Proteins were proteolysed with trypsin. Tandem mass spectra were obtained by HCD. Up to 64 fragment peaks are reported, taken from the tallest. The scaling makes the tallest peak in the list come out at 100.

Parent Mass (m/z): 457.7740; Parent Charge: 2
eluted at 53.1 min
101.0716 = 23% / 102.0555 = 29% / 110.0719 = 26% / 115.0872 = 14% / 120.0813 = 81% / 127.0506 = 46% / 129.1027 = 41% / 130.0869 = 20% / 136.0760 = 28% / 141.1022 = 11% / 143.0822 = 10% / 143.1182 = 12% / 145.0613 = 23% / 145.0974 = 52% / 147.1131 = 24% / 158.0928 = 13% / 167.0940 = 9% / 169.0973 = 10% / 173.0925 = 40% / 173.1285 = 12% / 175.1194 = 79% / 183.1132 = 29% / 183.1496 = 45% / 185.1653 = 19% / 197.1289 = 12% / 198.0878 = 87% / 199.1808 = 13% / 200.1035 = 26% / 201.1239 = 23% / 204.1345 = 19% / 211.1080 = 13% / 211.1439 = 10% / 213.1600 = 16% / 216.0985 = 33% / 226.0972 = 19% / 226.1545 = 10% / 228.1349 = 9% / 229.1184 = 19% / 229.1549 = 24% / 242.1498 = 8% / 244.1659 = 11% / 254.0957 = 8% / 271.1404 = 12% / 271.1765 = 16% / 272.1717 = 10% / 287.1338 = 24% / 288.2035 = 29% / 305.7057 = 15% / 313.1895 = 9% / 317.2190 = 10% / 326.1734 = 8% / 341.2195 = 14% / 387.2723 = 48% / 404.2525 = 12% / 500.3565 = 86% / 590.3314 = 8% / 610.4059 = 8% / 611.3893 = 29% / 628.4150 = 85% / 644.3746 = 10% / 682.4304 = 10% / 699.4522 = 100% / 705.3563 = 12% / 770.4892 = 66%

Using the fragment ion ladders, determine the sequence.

Taking the precursor at m/z 457.7740 with its charge of 2+, we get a neutral mass of 913.533 Da.

Reading from the C-terminal end, the y series starts at water plus a proton (19.018):
y1 175.1194: +156.1016 = R
y2 288.2035: +113.0841 = L/I
y3 387.2723: +99.0688 = V
y4 500.3565: +113.0842 = L/I
y5 628.4150: +128.0585 = Q
y6 699.4522: +71.0372 = A
y7 770.4892: +71.0370 = A
MH+ minus the last y ion: 144.05 = a gap, perhaps G + S

b ladder, starting at 1.007 for a proton, read from the N-terminus:
b? 145.0613: +144.0540 = a gap, perhaps G + S
b? 216.0985: +71.0372 = A
b? 287.1338: +71.0353 = A

Sequence with mass gaps: [144.0540 Da]AAQLVLR. I and L are not distinguished.

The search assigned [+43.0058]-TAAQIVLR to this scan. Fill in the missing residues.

- [+43.0058]-T: calculated 144.053, observed 144.0540
Whole peptide: calculated 913.535 Da, measured 913.533.

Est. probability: 99%
Peak annotations:
y6	699.4522
b2-H2O	198.0878
y4	500.3565
y5	628.4150
y1	175.1194
y7	770.4892
y3	387.2723
b2	216.0985
y2	288.2035
y5-NH3	611.3893
internal AQ	200.1035
b3	287.1338
Imm-Q	101.0716
b1	145.0613
internal IV-CO	185.1653
y2-NH3	271.1765
internal IV	213.1600
internal QIV	341.2195
internal AA-CO	115.0872
y1-NH3	158.0928
internal AAQ	271.1404
internal AA	143.0822
y6-NH3	682.4304
internal AQI	313.1895
internal QI	242.1498